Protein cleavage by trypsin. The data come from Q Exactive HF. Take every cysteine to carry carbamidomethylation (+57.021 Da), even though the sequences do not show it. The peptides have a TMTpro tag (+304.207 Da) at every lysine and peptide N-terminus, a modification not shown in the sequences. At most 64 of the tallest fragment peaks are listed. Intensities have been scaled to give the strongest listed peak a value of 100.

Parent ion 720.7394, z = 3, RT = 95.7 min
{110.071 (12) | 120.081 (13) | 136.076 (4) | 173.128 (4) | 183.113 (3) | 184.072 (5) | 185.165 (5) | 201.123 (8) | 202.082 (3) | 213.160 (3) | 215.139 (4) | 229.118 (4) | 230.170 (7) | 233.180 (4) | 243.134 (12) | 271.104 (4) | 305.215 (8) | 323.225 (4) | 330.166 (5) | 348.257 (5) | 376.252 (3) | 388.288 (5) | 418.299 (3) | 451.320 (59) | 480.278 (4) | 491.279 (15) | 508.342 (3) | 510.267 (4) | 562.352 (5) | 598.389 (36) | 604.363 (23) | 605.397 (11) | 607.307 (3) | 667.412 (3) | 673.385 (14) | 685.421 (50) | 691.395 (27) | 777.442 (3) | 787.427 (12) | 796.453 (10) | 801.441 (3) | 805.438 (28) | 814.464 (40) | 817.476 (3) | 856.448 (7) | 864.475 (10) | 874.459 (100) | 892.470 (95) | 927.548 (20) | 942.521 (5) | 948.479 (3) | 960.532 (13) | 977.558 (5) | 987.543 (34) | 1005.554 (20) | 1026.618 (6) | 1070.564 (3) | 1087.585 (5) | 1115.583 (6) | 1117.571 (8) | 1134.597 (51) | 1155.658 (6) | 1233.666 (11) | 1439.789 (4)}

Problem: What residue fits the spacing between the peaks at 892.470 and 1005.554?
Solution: The interval measures 113.084 and matches leucine or isoleucine (L/I), residue mass 113.084.

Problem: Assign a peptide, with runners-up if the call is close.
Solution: ADLSNSIEVLESFK (99%)

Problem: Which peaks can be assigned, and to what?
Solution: 874.459 b6-H2O; 892.470 b6; 451.320 y1; 1134.597 b8; 685.421 y3; 814.464 y4; 598.389 y2; 987.543 b7-H2O; 805.438 b5; 691.395 b4; 604.363 b3; 927.548 y5; 1005.554 b7; 491.279 b2; 673.385 b4-H2O; 120.081 imm(F); 787.427 b5-H2O; 243.134 int(IE); 1233.666 b9; 796.453 y4-H2O; 864.475 a6; 305.215 whole tag; 1117.571 b8-NH3; 201.123 int(LS); 1026.618 y6; 1155.658 y7; 184.072 int(SN-H2O); 348.257 a1; 977.558 a7; 330.166 int(SIE); 185.165 int(VL-CO); 173.128 int(LS-CO); 215.139 int(IE-CO); 229.118 int(DL); 213.160 int(VL); 202.082 int(SN); 376.252 b1; 667.412 y3-H2O; 777.442 a5; 183.113 int(LS-H2O)

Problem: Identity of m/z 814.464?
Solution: Peak at m/z 814.464, assigned y4: the last 4 residues (ESFK), charge 1+.

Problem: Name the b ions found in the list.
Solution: b1, b2, b3, b4, b5, b6, b7, b8 and b9.

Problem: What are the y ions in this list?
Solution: y1, y2, y3, y4, y5, y6 and y7.